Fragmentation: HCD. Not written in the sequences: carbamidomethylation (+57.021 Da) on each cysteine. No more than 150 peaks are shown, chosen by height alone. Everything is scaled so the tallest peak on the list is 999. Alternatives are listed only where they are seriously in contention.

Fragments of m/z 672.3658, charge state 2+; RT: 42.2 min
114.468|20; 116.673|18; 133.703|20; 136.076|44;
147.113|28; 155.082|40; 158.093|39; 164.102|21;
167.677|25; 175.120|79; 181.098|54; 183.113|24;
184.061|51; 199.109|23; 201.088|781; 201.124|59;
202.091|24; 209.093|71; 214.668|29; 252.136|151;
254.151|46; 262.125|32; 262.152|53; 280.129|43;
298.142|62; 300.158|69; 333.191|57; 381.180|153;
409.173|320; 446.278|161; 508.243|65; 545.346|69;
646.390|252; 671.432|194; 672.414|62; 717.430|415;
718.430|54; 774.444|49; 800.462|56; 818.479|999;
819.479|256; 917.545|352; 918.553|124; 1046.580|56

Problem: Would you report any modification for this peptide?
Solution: No reportable modification.

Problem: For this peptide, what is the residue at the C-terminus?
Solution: Arginine, R.

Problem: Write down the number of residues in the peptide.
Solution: Residue count: 13.

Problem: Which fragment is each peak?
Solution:
ion	m/z
y1-NH3	158.093
y1	175.120
int. VT-H2O	183.113
a2	199.109
int. AE	201.088
int. VT	201.124
int. AE 13C	202.091
b2-H2O	209.093
y2	262.152
b3-H2O	280.129
b3	298.142
int. AEV	300.158
y3	333.191
b4-H2O	409.173
y4	446.278
b5-H2O	508.243
y5	545.346
y6	646.390
y7	717.430
y7 13C	718.430
y8-H2O	800.462
y8	818.479
y8 13C	819.479
y9	917.545
y9 13C	918.553
y10	1046.580

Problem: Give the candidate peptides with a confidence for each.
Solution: EPAEVTATVLASR
Probability: 99%